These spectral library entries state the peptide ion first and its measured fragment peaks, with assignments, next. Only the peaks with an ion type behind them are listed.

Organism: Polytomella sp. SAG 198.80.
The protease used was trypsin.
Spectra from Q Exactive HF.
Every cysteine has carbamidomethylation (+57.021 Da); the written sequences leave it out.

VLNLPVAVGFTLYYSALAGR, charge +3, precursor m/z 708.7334
120.081,384 F immonium
136.076,831 Y immonium
169.133,259 internal PV-CO
175.119,234 y1
185.165,449 a2
197.128,237 internal PV
213.160,468 b2
228.135,371 internal LN
232.140,200 y2
268.166,423 internal PVA
327.132,293 internal YY
327.203,1614 b3
367.235,335 internal PVAV
416.259,893 y4
487.299,869 y5
574.328,5410 y6
737.398,8612 y7
900.456,9999 y8
1013.540,3347 y9
How sure: 99%

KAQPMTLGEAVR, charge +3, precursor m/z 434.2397
175.119,768 y1
311.176,278 b3-NH3
328.199,1040 b3
345.224,1486 y3
425.248,745 b4
470.232,1187 b9-NH3 2+
474.267,1886 y4
531.288,9999 y5
556.292,1123 b5
639.329,2086 b6-H2O
644.367,2843 y6
657.337,2775 b6
745.424,2570 y7
How sure: 99%

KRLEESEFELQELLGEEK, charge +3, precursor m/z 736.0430
102.055,264 E immonium
120.080,1697 F immonium
129.102,732 y1-H2O
130.086,241 y1-NH3
147.112,471 y1
276.156,300 y2
300.154,1290 internal LGE
371.191,383 internal ELQ
387.188,294 y3-H2O
427.722,400 b7-H2O 2+
462.216,2965 y4
473.246,355 y8 2+
501.251,393 b8-H2O 2+
510.258,684 b8 2+
527.332,325 b4
565.773,491 b9-H2O 2+
574.781,727 b9 2+
575.298,3271 y5
631.328,424 b10 2+
656.379,613 b5
688.385,3501 y6
695.348,530 b11 2+
799.419,1694 y7-H2O
817.425,6516 y7
831.402,1229 y14-H2O 2+
872.443,7117 b7
928.454,6009 y8-NH3
945.488,5004 y8
1019.502,3005 b8
1058.565,4688 y9
1148.556,9999 b9
How sure: 99%